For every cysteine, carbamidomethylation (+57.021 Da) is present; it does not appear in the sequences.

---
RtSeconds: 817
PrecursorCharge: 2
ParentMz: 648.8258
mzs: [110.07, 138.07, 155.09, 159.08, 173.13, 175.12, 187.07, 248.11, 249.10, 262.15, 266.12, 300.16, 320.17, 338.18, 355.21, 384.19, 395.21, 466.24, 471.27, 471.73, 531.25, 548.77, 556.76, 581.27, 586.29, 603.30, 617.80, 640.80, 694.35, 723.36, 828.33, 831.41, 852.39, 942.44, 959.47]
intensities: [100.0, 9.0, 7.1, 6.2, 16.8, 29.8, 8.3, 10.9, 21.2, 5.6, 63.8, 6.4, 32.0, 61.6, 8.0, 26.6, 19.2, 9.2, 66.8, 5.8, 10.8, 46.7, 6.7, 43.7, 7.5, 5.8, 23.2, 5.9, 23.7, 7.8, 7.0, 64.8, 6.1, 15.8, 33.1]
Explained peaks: y_1 +R at 175.12; y_3 +GY at 395.21; y_5 +GE at 581.27; y_6 +I at 694.35; y_7 +H at 831.41; y_9++ +HQ at 548.77; b_3 +SLH at 338.18; b_4 +Q at 466.24; b_5 +H at 603.30; b_9 at 959.47; b_3-H2O at 320.17; b_9-NH3 at 942.44; b_9-NH3++ at 471.73; a_2 at 173.13; internal GE-CO at 159.08; internal GE at 187.07; internal HQ at 266.12; internal IGE at 300.16; immonium H at 110.07
Assignment: SLHQHIGEGYR (very high, 99%)
Modifications: none
Theoretical neutral mass: 1295.6371 Da
Cleavages seen: 8 of 10
Protein match: Peptidyl-tRNA hydrolase (pth, A1B1H5)
Position in protein: 116-126
Measured neutral mass: 1295.637 Da

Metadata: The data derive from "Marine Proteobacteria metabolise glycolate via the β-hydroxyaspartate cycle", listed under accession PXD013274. This one is from Paracoccus denitrificans PD1222. Sample conditions: strain: PD1222; material: cells; time: mid-exponential phase; extract: SDS lysate, tryptic peptides (SP3). Digestion: trypsin. The mass spectrometer used for acquisition was Q Exactive.